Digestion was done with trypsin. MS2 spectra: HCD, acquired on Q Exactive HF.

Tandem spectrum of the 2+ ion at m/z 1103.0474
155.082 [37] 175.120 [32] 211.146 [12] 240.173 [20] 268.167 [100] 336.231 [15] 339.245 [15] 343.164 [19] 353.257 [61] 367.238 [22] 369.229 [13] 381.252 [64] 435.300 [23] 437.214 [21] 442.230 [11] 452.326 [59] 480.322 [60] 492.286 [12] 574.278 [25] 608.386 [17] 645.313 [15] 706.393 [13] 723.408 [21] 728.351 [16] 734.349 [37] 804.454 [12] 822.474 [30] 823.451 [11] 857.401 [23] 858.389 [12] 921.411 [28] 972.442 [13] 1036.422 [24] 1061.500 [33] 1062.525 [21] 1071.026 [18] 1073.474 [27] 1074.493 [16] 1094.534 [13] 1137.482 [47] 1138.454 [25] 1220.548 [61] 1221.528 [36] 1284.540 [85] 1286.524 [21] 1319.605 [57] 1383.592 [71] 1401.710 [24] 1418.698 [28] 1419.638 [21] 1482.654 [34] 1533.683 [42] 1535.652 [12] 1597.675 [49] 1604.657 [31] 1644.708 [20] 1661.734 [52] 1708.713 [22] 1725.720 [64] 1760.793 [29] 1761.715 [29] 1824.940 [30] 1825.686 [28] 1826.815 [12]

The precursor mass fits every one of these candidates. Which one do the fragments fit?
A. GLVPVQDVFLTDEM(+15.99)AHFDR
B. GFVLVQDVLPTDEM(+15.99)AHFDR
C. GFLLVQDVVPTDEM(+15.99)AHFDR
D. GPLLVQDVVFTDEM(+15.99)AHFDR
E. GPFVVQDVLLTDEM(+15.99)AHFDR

GPLLVQDVVFTDEM(+15.99)AHFDR, choice D. Count the b and y ions that match: 7 for A, 6 for B, 6 for C, 16 for D and 7 for E.

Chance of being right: 99%
Peaks accounted for: y1 at 175.120, y3 at 437.214, y4 at 574.278, y5 at 645.313, y8 at 1036.422, y9 at 1137.482, y10 at 1284.540, y11 at 1383.592, y12 at 1482.654, b2 at 155.082, b3 at 268.167, b4 at 381.252, b5 at 480.322, b6 at 608.386, b7 at 723.408, b8 at 822.474, y6-64 at 728.351, y7-64 at 857.401, y9-64 at 1073.474, y10-64 at 1220.548, y11-64 at 1319.605, y14-17 at 1708.713, b7-17 at 706.393, b8-18 at 804.454, a3 at 240.173, a4 at 353.257, a5 at 452.326, p-17^2+ at 1094.534, internal-PL at 211.146, internal-VQD at 343.164, internal-VQDV at 442.230